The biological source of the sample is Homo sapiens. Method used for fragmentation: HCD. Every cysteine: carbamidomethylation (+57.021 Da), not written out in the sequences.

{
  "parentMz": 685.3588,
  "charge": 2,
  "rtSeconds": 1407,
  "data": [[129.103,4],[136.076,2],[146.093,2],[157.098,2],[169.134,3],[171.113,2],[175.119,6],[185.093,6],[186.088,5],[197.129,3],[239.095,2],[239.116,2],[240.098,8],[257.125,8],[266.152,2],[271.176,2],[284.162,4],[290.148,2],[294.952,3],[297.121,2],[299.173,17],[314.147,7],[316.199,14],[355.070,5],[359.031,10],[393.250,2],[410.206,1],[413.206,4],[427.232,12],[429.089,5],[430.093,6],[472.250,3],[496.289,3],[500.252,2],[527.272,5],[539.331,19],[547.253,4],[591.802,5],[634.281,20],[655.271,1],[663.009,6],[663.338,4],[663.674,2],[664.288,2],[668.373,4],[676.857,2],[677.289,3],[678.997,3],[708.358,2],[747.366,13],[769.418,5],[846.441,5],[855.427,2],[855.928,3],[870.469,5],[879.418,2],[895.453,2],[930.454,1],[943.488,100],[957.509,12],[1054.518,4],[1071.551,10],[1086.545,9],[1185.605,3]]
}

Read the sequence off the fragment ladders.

At charge 2+, a precursor m/z of 685.3588 gives a neutral mass of 1368.703 Da.

For the y series, read from the C-terminus and start from water plus a proton (19.018):
y1 175.119: +156.101 = R
y2 290.148: +115.029 = D
y4 547.253: +257.105 = a mass that would fit A + W, or E + Q
y5 634.281: +87.028 = S
y6 747.366: +113.085 = L/I
y7 846.441: +99.075 = V
y8 943.488: +97.047 = P
y9 1071.551: +128.063 = Q
From the end of the y ladder to the whole peptide (MH+): 298.16 = a stretch of undetermined residues

From the N-terminus, the b series, with one proton (1.007) as its origin:
b2 171.113: +170.106 = a mass that would fit A + V, or G + L/I
b3 299.173: +128.060 = Q
b4 427.232: +128.059 = Q

Putting the steps together: <gap 170.106>QQPVLS<gap 257.105>DR. This is not a full sequence. L stands for leucine or isoleucine, which have the same mass.

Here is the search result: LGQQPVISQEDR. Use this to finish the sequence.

170.106 Da is LG, whose residues add up to 170.106.
257.105 Da is QE, whose residues add up to 257.101.
Peptide mass: 1368.700 Da (calculated).

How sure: secure
Peak labels: 175.119 y1; 290.148 y2; 547.253 y4; 634.281 y5; 747.366 y6; 846.441 y7; 943.488 y8; 472.250 y8^2+; 1071.551 y9; 171.113 b2; 299.173 b3; 427.232 b4; 1054.518 y9-17; 527.272 y9-18^2+; 410.206 b4-17; 271.176 a3; 169.134 internal PV-28; 186.088 internal GQ; 197.129 internal PV; 257.125 internal QQ; 314.147 internal GQQ